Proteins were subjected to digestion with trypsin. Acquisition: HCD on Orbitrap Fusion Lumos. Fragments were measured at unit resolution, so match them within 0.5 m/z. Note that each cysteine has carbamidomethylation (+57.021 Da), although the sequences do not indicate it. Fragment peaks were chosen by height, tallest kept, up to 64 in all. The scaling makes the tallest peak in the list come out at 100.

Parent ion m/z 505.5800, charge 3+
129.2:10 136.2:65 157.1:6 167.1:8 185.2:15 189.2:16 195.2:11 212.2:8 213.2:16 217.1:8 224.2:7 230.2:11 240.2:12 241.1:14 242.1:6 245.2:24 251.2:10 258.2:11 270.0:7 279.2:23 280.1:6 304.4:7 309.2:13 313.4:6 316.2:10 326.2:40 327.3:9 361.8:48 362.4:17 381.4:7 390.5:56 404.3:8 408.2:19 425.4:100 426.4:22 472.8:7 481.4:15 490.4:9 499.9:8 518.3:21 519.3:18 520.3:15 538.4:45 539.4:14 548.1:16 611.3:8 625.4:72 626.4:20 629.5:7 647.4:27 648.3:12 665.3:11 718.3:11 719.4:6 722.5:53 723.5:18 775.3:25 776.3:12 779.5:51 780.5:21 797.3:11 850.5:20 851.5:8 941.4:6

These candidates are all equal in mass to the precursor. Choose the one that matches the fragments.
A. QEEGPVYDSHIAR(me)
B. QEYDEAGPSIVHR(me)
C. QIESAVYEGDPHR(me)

B fits best. Matched b and y ions per candidate: 3 for A, 18 for B and 7 for C.

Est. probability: 90%
Ions assigned: 136.2: Y immonium, 189.2: y1, 213.2: y3++, 230.2: a2, 240.2: b2-H2O, 241.1: b2-NH3, 258.2: b2, 270.0: y4++, 309.2: y2-NH3, 313.4: y5++, 326.2: y2, 361.8: y6++, 381.4: y7-H2O++, 390.5: y7++, 408.2: y3-NH3, 425.4: y3, 426.4: y3 iso1, 490.4: y9++, 499.9: p-H2O+++, 518.3: b4-H2O, 538.4: y4, 539.4: y4 iso1, 548.1: y10++, 625.4: y5, 626.4: y5 iso1, 629.5: y11++, 647.4: b5-H2O, 665.3: b5, 722.5: y6, 723.5: y6 iso1, 775.3: b7-H2O, 776.3: b7-H2O iso1, 779.5: y7, 780.5: y7 iso1, 850.5: y8, 851.5: y8 iso1